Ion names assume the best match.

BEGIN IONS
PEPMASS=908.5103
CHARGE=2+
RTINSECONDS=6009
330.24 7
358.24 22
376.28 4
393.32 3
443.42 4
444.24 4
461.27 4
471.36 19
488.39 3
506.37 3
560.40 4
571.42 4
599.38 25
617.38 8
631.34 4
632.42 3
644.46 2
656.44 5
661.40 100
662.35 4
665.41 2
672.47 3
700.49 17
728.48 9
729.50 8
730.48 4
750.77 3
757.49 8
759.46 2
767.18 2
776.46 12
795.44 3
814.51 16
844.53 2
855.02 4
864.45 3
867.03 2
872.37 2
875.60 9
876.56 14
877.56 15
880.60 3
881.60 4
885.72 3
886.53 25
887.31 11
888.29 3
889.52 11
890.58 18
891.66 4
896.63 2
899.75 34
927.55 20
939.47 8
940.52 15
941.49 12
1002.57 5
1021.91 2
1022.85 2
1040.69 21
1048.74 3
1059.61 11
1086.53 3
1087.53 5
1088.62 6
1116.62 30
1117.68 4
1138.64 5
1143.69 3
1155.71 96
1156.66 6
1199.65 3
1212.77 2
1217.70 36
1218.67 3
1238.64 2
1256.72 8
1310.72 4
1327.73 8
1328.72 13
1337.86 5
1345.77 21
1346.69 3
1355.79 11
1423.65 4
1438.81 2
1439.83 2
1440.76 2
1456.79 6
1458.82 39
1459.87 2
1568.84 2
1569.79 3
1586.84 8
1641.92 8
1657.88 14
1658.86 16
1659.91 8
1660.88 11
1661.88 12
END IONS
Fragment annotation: 461.27 = y4+, 560.40 = y5+, 661.40 = y6+, 776.46 = y7+, 889.52 = y8+, 1002.57 = y9+, 1059.61 = y10+, 1116.62 = y11+, 1217.70 = y12+, 1345.77 = y13+, 1458.82 = y14+, 358.24 = b1+, 471.36 = b2+, 599.38 = b3+, 700.49 = b4+, 757.49 = b5+, 814.51 = b6+, 927.55 = b7+, 1040.69 = b8+, 1155.71 = b9+, 1256.72 = b10+, 1355.79 = b11+, 1456.79 = b12+, 1641.92 = b14+, 444.24 = y4-NH3+, 644.46 = y6-NH3+, 759.46 = y7-NH3+, 1199.65 = y12-H2O+, 1328.72 = y13-NH3+, 1138.64 = b9-NH3+, 1337.86 = b11-H2O+, 1438.81 = b12-H2O+, 1439.83 = b12-NH3+, 330.24 = a1+, 571.42 = a3+, 672.47 = a4+, 899.75 = p-H2O++, 662.35 = y6+ M+1, 1117.68 = y11+ M+1, 1156.66 = b9+ M+1, 1218.67 = y12+ M+1, 1346.69 = y13+ M+1, 1459.87 = y14+ M+1
ID: [TMT6plex]-QLQTGGIIDTVTGQR - 99%
Modified residues: a TMT 6/10/11-plex tag on the N-terminus
Backbone bonds with an ion: 13 of 14
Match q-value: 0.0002
Protein: Microtubule-actin cross-linking factor 1, isoforms 1/2/3/4/5 (MACF1, Q9UPN3)
Position in protein: 1812-1826
Neutral mass: 1815.006 Da
Order not fixed by the main ion series: G13-Q14

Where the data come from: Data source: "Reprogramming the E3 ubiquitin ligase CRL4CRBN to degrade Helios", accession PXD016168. The sample comes from Homo sapiens. Peptides were generated by digestion with trypsin. Note that the data were acquired on Orbitrap Fusion Lumos with CID fragmentation. The fragment scans are low resolution (about ±0.5 m/z).